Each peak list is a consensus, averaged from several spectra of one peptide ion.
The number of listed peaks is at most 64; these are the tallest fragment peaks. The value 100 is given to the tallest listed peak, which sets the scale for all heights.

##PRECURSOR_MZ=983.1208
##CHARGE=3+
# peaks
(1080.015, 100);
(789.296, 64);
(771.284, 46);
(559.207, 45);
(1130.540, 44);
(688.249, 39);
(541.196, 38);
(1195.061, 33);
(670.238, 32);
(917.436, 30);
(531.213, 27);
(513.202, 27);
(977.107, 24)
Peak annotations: y17^2 at 917.436, y20^2 at 1080.015, y21^2 at 1130.540, y22^2 at 1195.061, b5 at 559.207, b6 at 688.249, b7 at 789.296, b5-H2O at 541.196, b6-H2O at 670.238, b7-H2O at 771.284, a5 at 531.213, precursor-H2O^3 at 977.107
Call: EGEGWETPEVGDEVEVHYTGTLLDGTK, probability 60%

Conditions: The sample was taken from Zea mays. Fragmentation used: CID.